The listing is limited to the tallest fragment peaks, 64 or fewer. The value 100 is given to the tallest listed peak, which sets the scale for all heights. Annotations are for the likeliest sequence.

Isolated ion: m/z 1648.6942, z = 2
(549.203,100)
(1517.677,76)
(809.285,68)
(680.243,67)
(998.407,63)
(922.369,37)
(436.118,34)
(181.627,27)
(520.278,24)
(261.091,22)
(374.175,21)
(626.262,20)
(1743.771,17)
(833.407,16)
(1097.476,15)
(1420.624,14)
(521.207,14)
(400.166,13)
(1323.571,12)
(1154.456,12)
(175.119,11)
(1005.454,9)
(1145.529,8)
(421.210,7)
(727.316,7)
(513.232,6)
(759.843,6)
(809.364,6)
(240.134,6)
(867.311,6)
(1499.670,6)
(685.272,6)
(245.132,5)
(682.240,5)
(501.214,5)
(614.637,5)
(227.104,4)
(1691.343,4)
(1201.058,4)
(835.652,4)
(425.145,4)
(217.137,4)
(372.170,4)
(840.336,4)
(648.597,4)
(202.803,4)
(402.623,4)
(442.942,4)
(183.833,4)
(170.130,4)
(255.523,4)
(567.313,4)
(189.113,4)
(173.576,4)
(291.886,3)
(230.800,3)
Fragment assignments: internal LM-CO (217.137); internal PE (227.104); internal PAA (240.134); internal LM (245.132); internal ME (261.091); internal LME (374.175); internal PAAC[Carbamidomethyl] (400.166); internal PEPP (421.210); internal DGDH (425.145); b3 (436.118); y4 (513.232); internal PPPEV (520.278); a4 (521.207); b4 (549.203); internal PAAC[Carbamidomethyl]PE (626.262); b5 (680.243); b6 (809.285); b7 (922.369); y9 (998.407); y10 (1097.476); b9 (1154.456); y12 (1323.571); y13 (1420.624); y14-H2O (1499.670); y14 (1517.677); y16 (1743.771)
Match: C[Pyro-carbamidomethyl]EYLMELMTPAAC[Carbamidomethyl]PEPPPEVPTDGDHDEL - 70%
Precursor neutral mass: 3295.374 Da

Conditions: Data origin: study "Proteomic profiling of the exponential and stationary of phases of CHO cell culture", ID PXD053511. Organism of origin: Cricetulus griseus. Conditions of this sample: strain: CHO-K1GS (non-antibody producing); material: cell pellet; medium: CD FortiCHO with 4 mM L-glutamine; treatment: cycloheximide before harvest; dose: 100 µg/ml for 5 min; time: 96 h (exponential phase). Digest: trypsin. Instrument = Orbitrap Eclipse; fragmentation = HCD.